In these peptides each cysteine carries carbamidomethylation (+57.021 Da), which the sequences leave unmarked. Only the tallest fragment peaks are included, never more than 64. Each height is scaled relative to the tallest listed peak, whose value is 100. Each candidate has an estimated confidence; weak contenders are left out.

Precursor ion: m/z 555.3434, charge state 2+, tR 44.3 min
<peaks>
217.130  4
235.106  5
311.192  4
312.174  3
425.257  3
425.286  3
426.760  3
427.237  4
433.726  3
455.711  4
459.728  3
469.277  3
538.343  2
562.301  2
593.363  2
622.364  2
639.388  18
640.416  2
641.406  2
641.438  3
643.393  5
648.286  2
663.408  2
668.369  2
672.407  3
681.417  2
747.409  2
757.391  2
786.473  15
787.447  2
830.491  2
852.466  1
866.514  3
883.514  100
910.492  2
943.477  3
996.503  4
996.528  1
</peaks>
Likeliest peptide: LLPFTLIHR, confident
Molecular formula: C54H88N14O11
Share of listed intensity explained: 64%
Bonds covered: 6 of 8
From protein: SalR-family ligand-binding transcriptional regulator (CCNA_02401, A0A0H3CAD0)
Residues: 334-342
Organism: Caulobacter vibrioides
Termini: one end was not made by the enzyme
Order not fixed by the main ion series: H8-R9
Marked peaks:
<peaks>
217.130  4 (none)
235.106  5 (none)
311.192  4 (y5-H2O++)
312.174  3 (y2)
425.257  3 (y3)
425.286  3 (none)
426.760  3 (none)
427.237  4 (none)
433.726  3 (none)
455.711  4 (none)
459.728  3 (none)
469.277  3 (none)
538.343  2 (y4)
562.301  2 (none)
593.363  2 (none)
622.364  2 (y5-NH3)
639.388  18 (y5)
640.416  2 (none)
641.406  2 (none)
641.438  3 (none)
643.393  5 (none)
648.286  2 (none)
663.408  2 (none)
668.369  2 (none)
672.407  3 (none)
681.417  2 (none)
747.409  2 (none)
757.391  2 (none)
786.473  15 (y6)
787.447  2 (none)
830.491  2 (none)
852.466  1 (none)
866.514  3 (none)
883.514  100 (y7)
910.492  2 (none)
943.477  3 (none)
996.503  4 (none)
996.528  1 (none)
</peaks>

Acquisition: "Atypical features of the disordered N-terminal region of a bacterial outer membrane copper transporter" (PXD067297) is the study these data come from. The sample material stems from Caulobacter vibrioides NA1000. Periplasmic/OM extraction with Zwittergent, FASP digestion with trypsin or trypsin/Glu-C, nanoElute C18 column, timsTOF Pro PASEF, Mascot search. Sample conditions: strain: NA1000; medium: PYE. enzyme=trypsin. Acquisition instrument: timsTOF Pro.